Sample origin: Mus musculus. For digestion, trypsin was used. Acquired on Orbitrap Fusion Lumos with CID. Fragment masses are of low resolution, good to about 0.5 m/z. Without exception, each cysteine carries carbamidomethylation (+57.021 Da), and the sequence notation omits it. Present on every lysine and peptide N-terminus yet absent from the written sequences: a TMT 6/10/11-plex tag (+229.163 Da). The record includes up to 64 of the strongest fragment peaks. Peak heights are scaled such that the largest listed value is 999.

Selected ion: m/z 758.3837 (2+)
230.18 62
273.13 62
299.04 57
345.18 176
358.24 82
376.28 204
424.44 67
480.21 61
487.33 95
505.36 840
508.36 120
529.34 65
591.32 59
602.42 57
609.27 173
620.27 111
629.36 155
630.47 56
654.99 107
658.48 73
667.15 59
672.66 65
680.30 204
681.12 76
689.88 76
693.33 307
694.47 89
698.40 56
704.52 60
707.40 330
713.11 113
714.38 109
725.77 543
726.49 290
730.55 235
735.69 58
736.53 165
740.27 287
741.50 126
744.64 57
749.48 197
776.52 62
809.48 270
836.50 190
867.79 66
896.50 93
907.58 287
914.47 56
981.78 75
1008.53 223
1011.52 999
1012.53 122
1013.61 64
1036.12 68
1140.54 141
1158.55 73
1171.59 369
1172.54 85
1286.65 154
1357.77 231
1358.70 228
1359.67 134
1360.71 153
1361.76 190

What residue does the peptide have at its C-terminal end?
That is lysine (K).

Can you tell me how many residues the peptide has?
9 residues in total.

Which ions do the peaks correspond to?
376.28	y1 +K
505.36	y2 +E
620.27	y3 +D
707.40	y4 +S
836.50	y5 +E
907.58	y6 +A
1008.53	y7 +T
1171.59	y8 +Y
345.18	b1 +D
508.36	b2 +Y
609.27	b3 +T
680.30	b4 +A
809.48	b5 +E
896.50	b6 +S
1011.52	b7 +D
1140.54	b8 +E
358.24	y1-H2O
487.33	y2-H2O
602.42	y3-H2O
591.32	b3-H2O
480.21	a2
749.48	parent-H2O++
681.12	b4 isotope
1012.53	b7 isotope
1172.54	y8 isotope

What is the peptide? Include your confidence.
DYTAESDEK, confident, 99%

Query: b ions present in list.
b1, b2, b3, b4, b5, b6, b7 and b8.